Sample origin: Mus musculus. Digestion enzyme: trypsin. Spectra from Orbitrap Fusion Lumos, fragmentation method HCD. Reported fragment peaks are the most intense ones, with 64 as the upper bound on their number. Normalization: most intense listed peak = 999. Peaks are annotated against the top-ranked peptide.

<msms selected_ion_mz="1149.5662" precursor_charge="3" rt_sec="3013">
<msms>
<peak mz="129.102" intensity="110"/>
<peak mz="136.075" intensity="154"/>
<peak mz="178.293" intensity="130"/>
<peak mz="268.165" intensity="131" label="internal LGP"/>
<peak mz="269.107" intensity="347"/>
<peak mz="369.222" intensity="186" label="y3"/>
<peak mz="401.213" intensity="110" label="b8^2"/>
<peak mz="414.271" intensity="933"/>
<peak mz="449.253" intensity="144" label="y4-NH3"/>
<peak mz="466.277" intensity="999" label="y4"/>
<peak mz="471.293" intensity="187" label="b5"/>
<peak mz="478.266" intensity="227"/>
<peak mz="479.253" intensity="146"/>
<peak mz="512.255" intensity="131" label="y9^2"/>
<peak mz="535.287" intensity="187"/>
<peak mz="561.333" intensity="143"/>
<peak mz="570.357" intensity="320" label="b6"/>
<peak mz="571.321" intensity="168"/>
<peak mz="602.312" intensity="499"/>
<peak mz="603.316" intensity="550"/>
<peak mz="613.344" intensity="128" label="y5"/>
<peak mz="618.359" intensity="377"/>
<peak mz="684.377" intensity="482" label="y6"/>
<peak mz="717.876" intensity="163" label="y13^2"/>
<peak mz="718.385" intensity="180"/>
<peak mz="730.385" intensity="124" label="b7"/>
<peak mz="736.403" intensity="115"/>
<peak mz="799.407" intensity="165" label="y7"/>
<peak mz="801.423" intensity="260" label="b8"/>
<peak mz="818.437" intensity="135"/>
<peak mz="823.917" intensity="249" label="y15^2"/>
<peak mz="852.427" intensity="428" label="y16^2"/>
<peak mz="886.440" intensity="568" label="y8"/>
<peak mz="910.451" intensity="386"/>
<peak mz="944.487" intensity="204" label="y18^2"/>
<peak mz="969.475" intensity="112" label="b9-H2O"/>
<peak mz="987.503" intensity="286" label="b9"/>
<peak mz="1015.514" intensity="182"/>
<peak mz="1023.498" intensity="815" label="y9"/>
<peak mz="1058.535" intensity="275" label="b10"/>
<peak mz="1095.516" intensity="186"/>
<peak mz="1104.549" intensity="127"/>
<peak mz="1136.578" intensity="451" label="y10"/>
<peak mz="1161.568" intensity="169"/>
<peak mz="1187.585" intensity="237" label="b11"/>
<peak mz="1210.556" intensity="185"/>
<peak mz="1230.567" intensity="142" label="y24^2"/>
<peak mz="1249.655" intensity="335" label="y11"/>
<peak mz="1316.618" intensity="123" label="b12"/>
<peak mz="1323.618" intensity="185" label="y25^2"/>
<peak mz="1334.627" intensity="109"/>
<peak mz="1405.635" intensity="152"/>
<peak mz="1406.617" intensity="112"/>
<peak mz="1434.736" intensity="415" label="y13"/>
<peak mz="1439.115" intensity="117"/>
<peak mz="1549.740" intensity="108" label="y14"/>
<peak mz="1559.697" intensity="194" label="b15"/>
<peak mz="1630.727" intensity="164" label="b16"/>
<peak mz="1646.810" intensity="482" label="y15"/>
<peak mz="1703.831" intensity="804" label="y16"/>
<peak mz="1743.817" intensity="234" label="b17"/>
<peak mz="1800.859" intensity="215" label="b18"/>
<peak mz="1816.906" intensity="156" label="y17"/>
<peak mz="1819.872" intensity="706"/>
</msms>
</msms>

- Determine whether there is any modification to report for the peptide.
  Yes - carbamidomethylation on C7.

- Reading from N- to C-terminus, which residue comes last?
  Arginine, symbol R.

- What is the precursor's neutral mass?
  It is 3445.677 Da, since (m/z − 1.00728) × 3 gives that value.

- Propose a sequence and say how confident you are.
  KGATLVC[Carbamidomethyl]AWAEEGADALGPDGQLLHSDAFPPPR
Confidence: confident

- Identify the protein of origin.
  Ketohexokinase (Khk, P97328), residues 217 to 249.

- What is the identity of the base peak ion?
  For m/z 466.277, the assignment is y4: the last 4 residues (PPPR), charge 1+.

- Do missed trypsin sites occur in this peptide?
  Count: 1. Location: after K1.

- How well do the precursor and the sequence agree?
  m/z (calc) = 1149.5648; error = +1.2 ppm.